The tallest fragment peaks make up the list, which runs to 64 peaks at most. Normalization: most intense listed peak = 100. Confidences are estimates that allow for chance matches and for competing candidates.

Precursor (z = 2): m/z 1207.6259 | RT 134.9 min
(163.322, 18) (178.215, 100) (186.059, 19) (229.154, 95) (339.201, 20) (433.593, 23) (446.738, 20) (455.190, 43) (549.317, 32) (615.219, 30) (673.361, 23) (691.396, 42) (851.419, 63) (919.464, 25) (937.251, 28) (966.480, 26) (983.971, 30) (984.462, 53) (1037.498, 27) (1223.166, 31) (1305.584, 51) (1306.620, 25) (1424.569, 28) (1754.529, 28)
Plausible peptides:
* GHLQIAAC[Carbamidomethyl]PNQDPLQGTTGLIPL (confidence 0.60)
Neutral mass: 2413.237 Da
Peak labels: y2 229.154, b5 549.317, b7 691.396, b8 851.419, b12 1305.584, int PLQ 339.201, int PNQD 455.190

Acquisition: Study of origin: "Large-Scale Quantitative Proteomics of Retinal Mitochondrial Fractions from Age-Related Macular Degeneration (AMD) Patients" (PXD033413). Species sampled: Homo sapiens. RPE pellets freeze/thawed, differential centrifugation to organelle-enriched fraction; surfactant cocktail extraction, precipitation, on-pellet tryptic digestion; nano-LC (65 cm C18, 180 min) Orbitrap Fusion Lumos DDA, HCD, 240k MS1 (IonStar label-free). The proteins were cleaved with trypsin. Data were collected on Orbitrap Fusion Lumos.